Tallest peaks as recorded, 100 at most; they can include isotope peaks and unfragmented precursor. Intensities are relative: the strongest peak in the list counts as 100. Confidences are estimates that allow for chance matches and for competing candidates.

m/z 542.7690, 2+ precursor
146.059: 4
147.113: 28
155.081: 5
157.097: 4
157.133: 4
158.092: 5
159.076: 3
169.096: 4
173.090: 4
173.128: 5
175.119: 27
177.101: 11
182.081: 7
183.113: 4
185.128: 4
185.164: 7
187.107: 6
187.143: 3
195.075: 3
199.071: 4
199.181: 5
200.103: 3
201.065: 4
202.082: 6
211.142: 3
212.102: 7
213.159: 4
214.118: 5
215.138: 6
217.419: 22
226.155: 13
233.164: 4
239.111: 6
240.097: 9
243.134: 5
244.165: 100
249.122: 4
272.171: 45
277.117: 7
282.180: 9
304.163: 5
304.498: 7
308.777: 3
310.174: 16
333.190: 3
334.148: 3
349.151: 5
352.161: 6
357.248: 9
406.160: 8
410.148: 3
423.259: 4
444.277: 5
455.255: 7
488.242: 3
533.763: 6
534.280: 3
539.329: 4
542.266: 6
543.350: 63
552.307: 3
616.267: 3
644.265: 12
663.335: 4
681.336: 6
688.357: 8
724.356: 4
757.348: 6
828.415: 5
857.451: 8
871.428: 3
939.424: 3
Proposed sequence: QQFEELYK (almost certain)
Formula: C50H73N11O16
Precursor mass error: -0.2 ppm
Cleavages seen: 6 of 7
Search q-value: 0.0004
Source protein: Nucleoporin NUP188 (NUP188, Q5SRE5)
Residues: 175-182
Annotated peaks: 147.113 is y1 +K, 310.174 is y2 +Y, 423.259 is y3 +L, 552.307 is y4 +E, 681.336 is y5 +E, 828.415 is y6 +F, 534.280 is y4-H2O, 663.335 is y5-H2O, 239.111 is b2-H2O, 240.097 is b2-NH3, 644.265 is b5-H2O, 757.348 is b6-H2O, 533.763 is parent-H2O²⁺

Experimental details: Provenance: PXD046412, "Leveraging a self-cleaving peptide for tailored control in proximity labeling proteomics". Sample species: Homo sapiens. The study tests a T2A self-cleaving peptide and a non-cleavable mutant as matched controls for TurboID proximity labeling, so that the protein of interest is present in both experimental and control setups. It is applied to find interactors of the glucocorticoid receptor and the SARS-CoV-2 nucleocapsid and NSP7 proteins in doxycycline-inducible human cells. Recorded for this sample: material: cells; extract: streptavidin pull-down of biotinylated proteins. Proteolytic enzyme: trypsin. The instrument used was Q Exactive HF. Where isotope peaks gave a fragment's charge, it was converted to its singly charged m/z.